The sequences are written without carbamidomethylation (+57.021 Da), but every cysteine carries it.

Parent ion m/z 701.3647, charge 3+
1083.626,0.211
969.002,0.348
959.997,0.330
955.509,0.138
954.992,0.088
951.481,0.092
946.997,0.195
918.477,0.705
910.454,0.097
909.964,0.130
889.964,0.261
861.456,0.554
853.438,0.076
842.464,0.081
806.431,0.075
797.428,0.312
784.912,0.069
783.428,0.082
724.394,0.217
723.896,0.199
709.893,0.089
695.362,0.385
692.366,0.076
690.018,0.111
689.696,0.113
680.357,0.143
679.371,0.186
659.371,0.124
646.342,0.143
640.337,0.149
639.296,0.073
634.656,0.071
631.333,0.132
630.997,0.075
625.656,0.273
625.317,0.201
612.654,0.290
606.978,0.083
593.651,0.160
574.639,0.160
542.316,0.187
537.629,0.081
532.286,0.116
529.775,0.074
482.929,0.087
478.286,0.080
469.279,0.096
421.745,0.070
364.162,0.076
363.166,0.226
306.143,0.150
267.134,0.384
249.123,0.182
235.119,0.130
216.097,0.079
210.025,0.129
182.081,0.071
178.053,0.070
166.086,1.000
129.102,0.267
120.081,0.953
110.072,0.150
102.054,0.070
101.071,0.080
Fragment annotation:
- y1, 166.086
- y2, 267.134
- b8++, 421.745
- b9++, 478.286
- b10, 1083.626
- b10++, 542.316
- b12++, 659.371
- b13++, 723.896
- b14++, 797.428
- b15++, 861.456
- b16++, 889.964
- b17++, 918.477
- b18++, 969.002
- y2-H2O, 249.123
- y3-H2O, 306.143
- y4-H2O, 363.166
- b6-NH3, 640.337
- b9-H2O++, 469.279
- b17-NH3++, 909.964
- b18-H2O++, 959.997
- prec-H2O+++, 695.362
- int GGT, 216.097
- int PH, 235.119
- int PHE, 364.162
- Q immonium, 101.071
- E immonium, 102.054
- H immonium, 110.072
- F immonium, 120.081
- b13++ 13C, 724.394
Peptide candidates:
* ATKAREGKLQPHEFQGGTF: almost certain, 99%
Modified residues: none
Formula: C93H144N28O28
Error: +0.8 ppm
Backbone bonds with an ion: 10 of 18
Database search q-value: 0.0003
Protein match: Dihydrolipoyllysine-residue acetyltransferase component of pyruvate dehydrogenase complex, mitochondrial (DLAT, P10515)
Position in protein: 545-563
Neutral mass: 2101.072 Da
Order not shown by the fragments: A1-K8, P11-H12

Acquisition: Sample organism: Homo sapiens. Experimental condition: material: prefrontal cortex, sarkosyl-insoluble filament extract; clinical group: FTLD-TDP type C; extract: sarkosyl-insoluble, chymotrypsin digest; fraction: 3. Digestion was done with chymotrypsin. Acquisition details: instrument Q Exactive Plus, fragmentation HCD.